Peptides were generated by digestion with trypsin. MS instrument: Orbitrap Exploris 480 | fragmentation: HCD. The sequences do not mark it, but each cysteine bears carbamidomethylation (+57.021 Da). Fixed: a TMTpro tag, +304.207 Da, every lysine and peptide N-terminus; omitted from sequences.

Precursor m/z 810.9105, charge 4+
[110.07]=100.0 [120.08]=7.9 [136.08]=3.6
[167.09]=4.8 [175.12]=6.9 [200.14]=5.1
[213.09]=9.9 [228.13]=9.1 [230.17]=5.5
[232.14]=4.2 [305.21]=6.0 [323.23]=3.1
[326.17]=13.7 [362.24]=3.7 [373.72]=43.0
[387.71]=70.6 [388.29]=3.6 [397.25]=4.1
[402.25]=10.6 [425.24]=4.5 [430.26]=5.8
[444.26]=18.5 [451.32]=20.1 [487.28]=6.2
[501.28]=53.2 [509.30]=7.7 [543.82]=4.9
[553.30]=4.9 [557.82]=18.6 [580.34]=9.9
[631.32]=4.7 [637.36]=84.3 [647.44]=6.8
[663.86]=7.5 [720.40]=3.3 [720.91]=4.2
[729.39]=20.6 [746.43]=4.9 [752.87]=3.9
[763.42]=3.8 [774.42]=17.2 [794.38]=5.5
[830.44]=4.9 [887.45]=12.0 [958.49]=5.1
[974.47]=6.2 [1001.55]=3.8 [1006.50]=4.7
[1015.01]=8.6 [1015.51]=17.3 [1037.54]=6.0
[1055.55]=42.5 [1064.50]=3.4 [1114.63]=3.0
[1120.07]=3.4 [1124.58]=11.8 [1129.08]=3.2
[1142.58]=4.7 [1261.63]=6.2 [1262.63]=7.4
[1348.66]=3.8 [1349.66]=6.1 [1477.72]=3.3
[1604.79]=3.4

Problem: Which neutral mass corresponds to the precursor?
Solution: Take the m/z, subtract 1.00728, multiply what remains by 4, and you get 3239.613 Da.

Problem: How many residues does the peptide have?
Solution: It contains 28 residues.

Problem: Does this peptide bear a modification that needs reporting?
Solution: Yes, report phosphorylation on S17.

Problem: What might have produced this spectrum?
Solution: GFAGHINLPDLVQQSHS[+79.9663]PAGTPTEGLGR
Confidence in the match: strong

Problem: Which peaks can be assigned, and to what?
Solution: 110.07 (imm. H); 120.08 (imm. F); 175.12 (y1); 200.14 (int. IN-CO); 213.09 (int. PD); 228.13 (int. IN); 232.14 (y2); 305.21 (whole tag); 326.17 (int. LPD); 362.24 (b1); 387.71 (b5^2); 402.25 (y4); 425.24 (int. PDLV); 444.26 (b6^2); 501.28 (b7^2); 509.30 (b2); 553.30 (int. PDLVQ); 557.82 (b8^2); 580.34 (b3); 631.32 (y13-H3PO4^2); 637.36 (b4); 663.86 (b10^2); 720.40 (b11^2); 720.91 (b11^2 iso1); 729.39 (y7); 746.43 (a5); 774.42 (b5); 830.44 (y8); 887.45 (y9); 958.49 (y10); 1001.55 (b7); 1015.01 (y20-H3PO4^2); 1015.51 (y20-H3PO4^2 iso1); 1037.54 (y11-H2O); 1055.55 (y11); 1114.63 (b8); 1124.58 (y12-H3PO4); 1261.63 (y13-H3PO4); 1262.63 (y13-H3PO4 iso1); 1348.66 (y14-H3PO4); 1349.66 (y14-H3PO4 iso1); 1604.79 (y16-H3PO4)

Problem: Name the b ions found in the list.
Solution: b1, b2, b3, b4, b5, b6, b7, b8, b10 and b11.

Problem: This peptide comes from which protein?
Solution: TRAF2 and NCK-interacting protein kinase (TNIK, Q9UKE5), residues 922 to 949.

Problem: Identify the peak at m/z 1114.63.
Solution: m/z 1114.63 corresponds to b8, i.e. the first 8 residues (GFAGHINL), charge 1+.